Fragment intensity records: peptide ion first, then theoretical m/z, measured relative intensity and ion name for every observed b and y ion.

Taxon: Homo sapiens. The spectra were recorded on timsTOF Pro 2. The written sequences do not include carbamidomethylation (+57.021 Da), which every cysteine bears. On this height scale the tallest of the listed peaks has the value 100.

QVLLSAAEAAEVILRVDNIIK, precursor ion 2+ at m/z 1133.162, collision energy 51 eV
487.324 41 y4
612.372 20 b6
701.419 100 y6
1083.688 43 y9
1311.799 25 y11
1453.874 37 y13

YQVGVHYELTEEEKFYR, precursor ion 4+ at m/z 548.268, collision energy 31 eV
338.182 19 y2
436.219 55 y6++
485.251 100 y3
500.740 47 y7++
551.264 19 y8++
607.806 37 y9++
613.346 40 y4
672.328 24 y10++
742.388 61 y5
822.389 10 y12++
853.407 18 b14++
871.431 8 y6
1000.473 20 y7
1101.521 10 y8
1214.605 13 y9
1343.648 22 y10

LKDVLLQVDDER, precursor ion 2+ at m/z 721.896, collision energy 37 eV
242.186 10 b2
304.162 39 y2
357.213 20 b3
419.188 55 y3
456.282 16 b4
534.215 17 y4
569.366 43 b5
633.284 44 y5
682.450 12 b6
761.342 36 y6
810.508 36 b7
874.427 100 y7
987.511 35 y8
1024.604 8 b9
1086.579 31 y9
1139.631 4 b10
1201.606 59 y10
1329.701 5 y11

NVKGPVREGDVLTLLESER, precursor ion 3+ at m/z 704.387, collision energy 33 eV
304.162 11 y2
342.214 73 b3
391.194 54 y3
399.235 71 b4
440.754 61 b8++
520.236 60 y4
526.778 61 b10++
530.306 71 y9++
576.312 82 b11++
616.330 29 y11++
632.854 29 b12++
633.320 69 y5
683.378 100 b13++
739.920 52 b14++
746.404 63 y6
758.902 13 y13++
847.452 34 y7
856.963 39 y15++
885.473 42 y16++
949.521 51 y17++
960.536 23 y8
1052.548 12 b10
1059.604 58 y9
1151.617 28 b11
1174.631 45 y10
1360.695 11 y12

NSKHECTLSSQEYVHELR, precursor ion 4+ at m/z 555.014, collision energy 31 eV
277.656 40 y4++
288.203 64 y2
417.246 48 y3
467.236 33 b4
473.243 39 y7++
554.305 100 y4
580.788 67 y9++
653.373 34 y5
816.436 18 y6
945.479 10 y7
1073.537 52 y8
1160.569 34 y9
1360.686 8 y11

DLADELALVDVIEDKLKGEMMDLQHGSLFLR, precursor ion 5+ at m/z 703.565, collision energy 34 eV
300.155 20 b3
415.182 58 b4
415.238 100 y7++
435.271 32 y3
479.267 70 y8++
535.809 72 y9++
544.225 58 b5
593.322 39 y10++
635.388 43 y5
657.309 44 b6
658.843 39 y11++
692.409 70 y6
724.363 63 y12++
728.346 26 b7
820.425 57 b15++
829.468 41 y7
881.442 39 y15++
937.984 81 y16++
957.526 9 y8
1002.032 46 y17++
1059.545 41 y18++
1124.067 44 y19++
1180.609 26 y20++
1185.637 10 y10
1287.656 44 y22++
1337.191 10 y23++
1447.719 9 y12
1633.782 9 y14
1699.889 24 y30++

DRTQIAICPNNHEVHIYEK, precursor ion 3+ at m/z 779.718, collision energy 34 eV
439.219 62 y3
552.303 54 y4
585.290 12 b10++
689.362 58 y5
690.339 97 y11++
893.426 100 b15++

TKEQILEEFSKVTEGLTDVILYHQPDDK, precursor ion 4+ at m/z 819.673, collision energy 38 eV
377.167 13 y3
451.704 58 y7++
474.219 15 y4
559.790 100 b9++
600.335 29 b5
602.278 35 y5
722.359 13 y12++
739.337 52 y6
860.444 78 b15++
971.504 34 b8
1015.484 44 y8
1128.568 37 y9
1217.610 16 y21++
1342.664 28 y11

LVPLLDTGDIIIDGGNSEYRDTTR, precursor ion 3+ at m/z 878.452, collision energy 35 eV
377.214 38 y3
514.244 19 y8++
536.381 81 b5
571.265 8 y9++
628.287 26 y11++
651.408 16 b6
685.800 24 y12++
742.342 39 y13++
809.477 31 b8
811.406 7 y6
855.426 7 y15++
941.451 43 y17++
991.974 40 y18++
1049.488 60 y19++
1106.030 53 y20++
1162.572 32 y21++
1211.098 100 y22++

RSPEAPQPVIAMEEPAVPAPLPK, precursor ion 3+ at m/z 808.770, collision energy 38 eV
244.166 34 y2
361.234 26 y7++
383.696 76 b7++
432.222 67 b8++
445.279 55 y9++
454.302 82 y4
470.236 24 b4
481.756 65 b9++
538.298 46 b10++
541.273 34 b5
573.817 69 b11++
574.322 69 y11++
622.392 63 y6
638.326 26 b6
639.337 80 b12++
639.842 34 y12++
703.858 10 b13++
721.461 30 y7
766.384 60 b7
768.380 21 b14++
792.498 24 y8
852.425 23 b16++
889.551 100 y9
901.959 24 b17++
942.519 20 y18++
962.505 43 b9
1018.593 40 y10
1075.589 16 b10
1139.599 18 b22++
1146.627 18 b11
1147.636 38 y11
1277.667 9 b12
1278.676 8 y12
1349.713 16 y13
1406.710 8 b13
1462.797 45 y14
1535.752 8 b14